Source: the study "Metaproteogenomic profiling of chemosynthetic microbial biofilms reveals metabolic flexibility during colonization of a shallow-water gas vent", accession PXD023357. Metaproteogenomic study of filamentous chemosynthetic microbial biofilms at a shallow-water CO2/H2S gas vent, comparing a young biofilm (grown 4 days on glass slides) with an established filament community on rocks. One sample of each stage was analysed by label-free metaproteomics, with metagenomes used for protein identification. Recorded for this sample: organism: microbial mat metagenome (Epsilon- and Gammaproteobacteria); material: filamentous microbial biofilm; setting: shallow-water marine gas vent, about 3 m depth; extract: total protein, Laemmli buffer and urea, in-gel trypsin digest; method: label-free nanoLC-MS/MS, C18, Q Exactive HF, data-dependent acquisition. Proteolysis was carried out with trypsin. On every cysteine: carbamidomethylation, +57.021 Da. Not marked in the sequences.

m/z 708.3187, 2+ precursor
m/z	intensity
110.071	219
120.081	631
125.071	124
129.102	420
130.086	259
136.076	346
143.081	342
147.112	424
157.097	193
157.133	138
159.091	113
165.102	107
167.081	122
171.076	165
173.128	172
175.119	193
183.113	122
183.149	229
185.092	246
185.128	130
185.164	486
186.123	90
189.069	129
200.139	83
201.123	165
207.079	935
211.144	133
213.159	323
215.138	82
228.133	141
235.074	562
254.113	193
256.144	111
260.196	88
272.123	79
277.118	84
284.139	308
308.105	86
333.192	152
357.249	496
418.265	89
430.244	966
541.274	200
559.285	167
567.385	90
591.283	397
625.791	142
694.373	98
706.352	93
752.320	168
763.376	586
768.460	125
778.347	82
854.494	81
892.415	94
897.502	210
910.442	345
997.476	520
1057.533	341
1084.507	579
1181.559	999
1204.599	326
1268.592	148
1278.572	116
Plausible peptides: {"M[Oxidation]SPSSFGFEPWK": "confident"}
Elemental formula: C66H90N14O19S | Explained intensity: 62% | Cleavages seen: 11 of 11 | Order not fixed by the main ion series: none
Peak labels:
m/z 120.081: imm. F
m/z 129.102: y1-H2O
m/z 130.086: y1-NH3
m/z 147.112: y1
m/z 157.097: internal SP-CO
m/z 159.091: imm. W
m/z 167.081: internal SP-H2O
m/z 171.076: b2-CH4SO
m/z 185.092: internal SP
m/z 207.079: a2
m/z 235.074: b2
m/z 254.113: internal SPS-H2O
m/z 256.144: internal PW-CO
m/z 272.123: internal SPS
m/z 277.118: internal FE
m/z 284.139: internal PW
m/z 333.192: y2
m/z 430.244: y3
m/z 541.274: y4-H2O
m/z 559.285: y4
m/z 591.283: y10++
m/z 625.791: y11-H2O++
m/z 706.352: y5
m/z 763.376: y6
m/z 910.442: y7
m/z 997.476: y8
m/z 1084.507: y9
m/z 1181.559: y10
m/z 1268.592: y11
Likely also present: VLFCESNPIPIK, charge 2, m/z 708.88; its peaks: b2 213.159, y2 260.196, y3 357.249, y5 567.385, y7 768.460, y8 897.502, y9 1057.533, y10 1204.599